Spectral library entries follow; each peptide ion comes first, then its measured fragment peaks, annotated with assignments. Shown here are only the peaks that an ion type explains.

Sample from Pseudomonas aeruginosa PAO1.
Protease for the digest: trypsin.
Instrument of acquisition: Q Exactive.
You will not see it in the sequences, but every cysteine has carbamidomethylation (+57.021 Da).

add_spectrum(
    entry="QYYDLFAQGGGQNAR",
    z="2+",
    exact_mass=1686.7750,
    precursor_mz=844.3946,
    peakList=[(175.118, 124, "y1"), (264.134, 438, "a2"), (274.118, 122, "b2-H2O"), (279.097, 180, "internal-YD"), (292.128, 144, "b2"), (392.180, 124, "internal-YDL"), (438.167, 125, "b3-NH3"), (552.207, 147, "b4-H2O"), (553.197, 442, "b4-NH3"), (602.294, 104, "y6"), (659.318, 690, "y7"), (770.349, 124, "y8-NH3"), (787.380, 444, "y8"), (835.390, 158, "precursor-H2O^2"), (858.415, 955, "y9"), (1005.479, 999, "y10"), (1118.585, 354, "y11"), (1233.589, 354, "y12"), (1396.665, 450, "y13")]
)
Probability: 0.99

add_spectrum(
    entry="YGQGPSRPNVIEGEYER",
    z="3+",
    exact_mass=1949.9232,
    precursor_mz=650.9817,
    peakList=[(175.119, 286, "y1"), (221.092, 179, "b2"), (349.148, 68, "b3"), (467.225, 87, "y3"), (553.295, 72, "internal-PNVIE"), (653.285, 379, "y5"), (773.386, 470, "y13^2"), (782.324, 495, "y6"), (793.368, 110, "y14-NH3^2"), (801.894, 878, "y14^2"), (802.399, 999, "y14^2 M+1"), (857.413, 212, "y15-NH3^2"), (865.931, 102, "y15^2"), (894.435, 431, "y16^2"), (895.426, 391, "y7"), (1205.582, 110, "y10")]
)
Probability: 0.99